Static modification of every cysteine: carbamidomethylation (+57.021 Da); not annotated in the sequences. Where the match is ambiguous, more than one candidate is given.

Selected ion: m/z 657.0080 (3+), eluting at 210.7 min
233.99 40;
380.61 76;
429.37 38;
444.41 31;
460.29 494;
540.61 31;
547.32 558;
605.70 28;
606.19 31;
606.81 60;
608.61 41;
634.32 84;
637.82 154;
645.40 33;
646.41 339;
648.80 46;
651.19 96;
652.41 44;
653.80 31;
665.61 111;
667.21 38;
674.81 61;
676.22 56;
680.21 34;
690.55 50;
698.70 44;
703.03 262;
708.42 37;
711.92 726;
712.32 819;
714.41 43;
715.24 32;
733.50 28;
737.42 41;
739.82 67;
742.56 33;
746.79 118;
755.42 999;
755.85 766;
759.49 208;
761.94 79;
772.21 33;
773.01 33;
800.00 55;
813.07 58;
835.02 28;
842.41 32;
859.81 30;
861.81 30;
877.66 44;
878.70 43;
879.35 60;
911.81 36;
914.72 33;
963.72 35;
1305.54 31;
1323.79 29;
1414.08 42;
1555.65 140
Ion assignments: 233.99 y2 | 460.29 y4 | 547.32 y5 | 646.41 y6 | 759.49 y7 | 429.37 b4 | 877.66 b8 | 1323.79 b12 | 712.32 b13^2 | 755.42 b14^2 | 703.03 b13-18^2 | 746.79 b14-18^2 or b14-17^2 | 651.19 precursor-18^3
Leading candidate: LTDVFMAVFDAIVSPESK
Match probability: 0.90
Formula: C90H141N19O28S; Organism: Desulfonema magnum; Observed mass: 1968.002 Da; Order not shown by the fragments: L1-V4, F5-V8, F9-A11, P15-E16, S17-K18

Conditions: The biological source of the sample is Desulfonema magnum str. Montpellier. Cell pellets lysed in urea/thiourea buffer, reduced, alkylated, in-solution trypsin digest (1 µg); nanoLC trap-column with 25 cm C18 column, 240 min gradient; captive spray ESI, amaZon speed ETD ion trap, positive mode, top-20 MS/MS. The sample: material: cells; medium: propionate; extract: whole-cell lysate, in-solution tryptic digest (shotgun). Enzyme: trypsin. The mass spectrometer was Bruker Daltonics amaZon series. Fragment m/z values are accurate only to about 0.5.